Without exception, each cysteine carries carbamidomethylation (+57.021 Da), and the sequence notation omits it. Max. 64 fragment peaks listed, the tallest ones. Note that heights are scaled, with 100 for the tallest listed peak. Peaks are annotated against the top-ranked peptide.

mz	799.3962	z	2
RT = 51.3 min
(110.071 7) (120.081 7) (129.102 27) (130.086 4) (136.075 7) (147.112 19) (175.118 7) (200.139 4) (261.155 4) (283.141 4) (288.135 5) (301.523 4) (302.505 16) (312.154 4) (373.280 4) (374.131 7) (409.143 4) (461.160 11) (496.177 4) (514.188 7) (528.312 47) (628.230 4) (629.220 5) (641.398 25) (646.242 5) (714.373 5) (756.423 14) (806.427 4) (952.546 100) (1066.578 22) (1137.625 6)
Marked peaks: 952.546: y9; 528.312: y5; 129.102: y1-H2O; 641.398: y6; 1066.578: y10; 147.112: y1; 756.423: y7; 461.160: b6; 514.188: b7-H2O; 374.131: b5; 1137.625: y11; 629.220: b8-NH3; 646.242: b8; 628.230: b8-H2O; 130.086: y1-NH3; 283.141: internal ANP; 312.154: internal PVD
Ranking:
  DSGGGSANPVDLPNAVK (prob. 99%)
Modifications: none | Elemental formula: C66H108N20O26 | Error: +2.2 ppm | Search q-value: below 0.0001 | Protein's organism: Nasonia vitripennis | Residues the ladder does not order: D1-G5, P9-V10, P13-V16

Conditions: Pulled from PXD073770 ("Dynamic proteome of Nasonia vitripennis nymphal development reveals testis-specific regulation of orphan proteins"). The analysed material came from Nasonia vitripennis. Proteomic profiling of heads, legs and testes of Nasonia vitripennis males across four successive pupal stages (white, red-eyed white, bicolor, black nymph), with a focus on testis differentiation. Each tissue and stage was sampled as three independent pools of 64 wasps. The digest was prepared with trypsin. The mass spectrometer used for acquisition was Q Exactive HF.